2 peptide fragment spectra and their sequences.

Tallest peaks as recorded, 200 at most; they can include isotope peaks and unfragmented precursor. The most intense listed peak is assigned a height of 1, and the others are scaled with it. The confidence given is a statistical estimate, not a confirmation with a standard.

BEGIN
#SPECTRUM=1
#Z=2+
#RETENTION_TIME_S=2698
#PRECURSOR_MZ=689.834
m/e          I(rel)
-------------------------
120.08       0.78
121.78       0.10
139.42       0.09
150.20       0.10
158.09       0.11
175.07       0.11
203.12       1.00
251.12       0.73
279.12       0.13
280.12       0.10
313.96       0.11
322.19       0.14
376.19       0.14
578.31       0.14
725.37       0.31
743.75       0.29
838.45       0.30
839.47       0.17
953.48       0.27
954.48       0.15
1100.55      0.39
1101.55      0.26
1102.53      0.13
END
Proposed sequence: FMFDLFQQFR - near certain, 99%
Modified residues: none
Bonds covered: 6 of 9
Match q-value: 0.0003
Interpreted peaks: {"120.08": "imm(F)", "251.12": "a2", "1100.55": "y8", "725.37": "y5", "838.45": "y6", "953.48": "y7", "1101.55": "y8 13C", "954.48": "y7 13C", "322.19": "y2", "578.31": "y4", "376.19": "int. FDL", "279.12": "b2", "158.09": "y1-NH3"}

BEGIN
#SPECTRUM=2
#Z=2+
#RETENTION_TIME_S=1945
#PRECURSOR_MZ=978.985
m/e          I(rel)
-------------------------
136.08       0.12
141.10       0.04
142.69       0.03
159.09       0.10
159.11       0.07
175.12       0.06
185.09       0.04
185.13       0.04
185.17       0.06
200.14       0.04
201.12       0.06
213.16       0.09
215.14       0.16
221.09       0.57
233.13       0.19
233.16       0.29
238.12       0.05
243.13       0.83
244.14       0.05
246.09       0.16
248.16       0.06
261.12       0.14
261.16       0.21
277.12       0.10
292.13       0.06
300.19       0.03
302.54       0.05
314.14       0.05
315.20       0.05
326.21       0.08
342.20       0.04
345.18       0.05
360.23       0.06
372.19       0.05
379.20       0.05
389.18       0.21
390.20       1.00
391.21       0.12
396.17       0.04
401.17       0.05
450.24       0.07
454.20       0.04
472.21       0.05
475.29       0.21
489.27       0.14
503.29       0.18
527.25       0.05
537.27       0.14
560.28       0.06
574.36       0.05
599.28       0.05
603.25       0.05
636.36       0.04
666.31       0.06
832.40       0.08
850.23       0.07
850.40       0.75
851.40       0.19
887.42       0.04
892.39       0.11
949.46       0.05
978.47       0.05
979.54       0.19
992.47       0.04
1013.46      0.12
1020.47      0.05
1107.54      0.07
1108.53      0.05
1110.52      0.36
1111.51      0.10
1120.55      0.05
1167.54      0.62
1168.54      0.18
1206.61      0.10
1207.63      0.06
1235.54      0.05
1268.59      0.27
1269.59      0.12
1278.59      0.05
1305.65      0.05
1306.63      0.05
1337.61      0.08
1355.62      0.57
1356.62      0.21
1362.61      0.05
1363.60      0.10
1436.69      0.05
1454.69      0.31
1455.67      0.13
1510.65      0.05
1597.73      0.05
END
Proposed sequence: LEFIVSTGPYPSESAMTK - near certain, 99%
Modified residues: none
Bonds covered: 14 of 17
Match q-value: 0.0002
Interpreted peaks: {"390.20": "b3", "243.13": "b2", "850.40": "y8", "1167.54": "y11", "1355.62": "y13", "1110.52": "y10", "1454.69": "y14", "233.16": "int. FI-CO", "1268.59": "y12", "475.29": "a4", "1356.62": "y13 13C", "261.16": "int. FI", "851.40": "y8 13C", "233.13": "int. PY-CO", "503.29": "b4", "1168.54": "y11 13C", "215.14": "a2", "489.27": "int. EFIV", "261.12": "int. PY", "537.27": "y5", "136.08": "imm(Y)", "1013.46": "y9", "1269.59": "y12 13C", "391.21": "b3 13C", "277.12": "int. EF", "213.16": "int. IV", "1337.61": "y13-H2O", "832.40": "y8-H2O", "450.24": "y4", "185.17": "int. IV-CO", "248.16": "y2", "666.31": "y6", "360.23": "int. FIV", "472.21": "int. PSESA", "372.19": "b3-H2O", "379.20": "y3", "401.17": "int. PSES", "603.25": "int. PSESAM", "244.14": "b2 13C", "345.18": "int. VSTG", "314.14": "int. PSE", "185.09": "int. PS"}

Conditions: Peptides were generated by digestion with trypsin. Run on Q Exactive HF, fragmented with HCD.